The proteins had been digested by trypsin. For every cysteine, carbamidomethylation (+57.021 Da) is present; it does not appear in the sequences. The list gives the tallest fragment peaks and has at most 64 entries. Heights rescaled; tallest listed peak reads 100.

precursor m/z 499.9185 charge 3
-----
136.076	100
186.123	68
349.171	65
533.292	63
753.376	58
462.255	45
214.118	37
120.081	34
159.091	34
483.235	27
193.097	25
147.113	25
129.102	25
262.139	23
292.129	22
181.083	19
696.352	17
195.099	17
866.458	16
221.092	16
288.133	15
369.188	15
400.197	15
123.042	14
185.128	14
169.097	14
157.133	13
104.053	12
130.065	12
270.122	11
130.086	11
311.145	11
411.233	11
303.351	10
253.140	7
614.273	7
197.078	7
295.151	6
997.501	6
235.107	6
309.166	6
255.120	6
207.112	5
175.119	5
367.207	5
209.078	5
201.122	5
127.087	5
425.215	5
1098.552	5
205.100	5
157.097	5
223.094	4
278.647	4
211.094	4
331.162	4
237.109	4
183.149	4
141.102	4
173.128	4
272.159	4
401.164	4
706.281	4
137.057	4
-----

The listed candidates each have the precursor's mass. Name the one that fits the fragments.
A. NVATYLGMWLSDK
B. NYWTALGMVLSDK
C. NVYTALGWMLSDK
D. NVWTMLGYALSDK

D; NVWTMLGYALSDK.

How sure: secure
Annotation: 147.113 is y1 | 262.139 is y2 | 349.171 is y3 | 462.255 is y4 | 533.292 is y5 | 696.352 is y6 | 753.376 is y7 | 866.458 is y8 | 997.501 is y9 | 1098.552 is y10 | 214.118 is b2 | 400.197 is b3 | 129.102 is y1-18 | 130.086 is y1-17 | 331.162 is y3-18 | 483.235 is b4-18 | 614.273 is b5-18 | 186.123 is a2 | 157.133 is internal AL-28 | 173.128 is internal LS-28 | 185.128 is internal AL | 193.097 is internal GY-28 | 201.122 is internal LS | 207.112 is internal YA-28 | 221.092 is internal GY | 235.107 is internal YA | 270.122 is internal WT-18 | 272.159 is internal ALS | 288.133 is internal WT | 292.129 is internal GYA | 104.053 is imm(M) | 136.076 is imm(Y) | 159.091 is imm(W)